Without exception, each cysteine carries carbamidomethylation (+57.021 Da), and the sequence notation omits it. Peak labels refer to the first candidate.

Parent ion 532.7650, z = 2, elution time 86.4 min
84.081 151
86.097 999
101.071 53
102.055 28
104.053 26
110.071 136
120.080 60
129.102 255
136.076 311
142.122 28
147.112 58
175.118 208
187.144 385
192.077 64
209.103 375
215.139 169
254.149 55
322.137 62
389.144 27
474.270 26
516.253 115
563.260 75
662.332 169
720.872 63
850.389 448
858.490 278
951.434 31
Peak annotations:
y1 +R	175.118
y4 +EQM	563.260
y5 +V	662.332
y7 +GM	850.389
y8 +T	951.434
b2 +LT	215.139
b3-18	254.149
a2	187.144
imm L/I	86.097
imm Q	101.071
imm E	102.055
imm M	104.053
Best candidate: LTGMVEQMR
Assignment confidence: secure, 99%
Modifications: none; Calculated monoisotopic mass: 1063.5154 Da; Explained intensity: 57%; Bond coverage: 5 of 8; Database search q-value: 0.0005; Measured neutral mass: 1063.515 Da; Order taken from the database: G3-M4, E6-M8

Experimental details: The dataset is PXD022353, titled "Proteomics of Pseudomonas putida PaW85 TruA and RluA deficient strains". The sample material stems from Pseudomonas putida KT2440. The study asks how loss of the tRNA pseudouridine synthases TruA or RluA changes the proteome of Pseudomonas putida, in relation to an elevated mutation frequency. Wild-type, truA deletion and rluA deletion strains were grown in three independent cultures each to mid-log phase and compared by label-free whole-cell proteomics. Recorded for this sample: strain: PaW85 (KT2440 isogenic); material: whole cells; genotype: wild type; medium: M9 glucose + casamino acids; time: mid-log phase. The protease here was trypsin. Measurements were performed with LTQ Orbitrap XL as the instrument.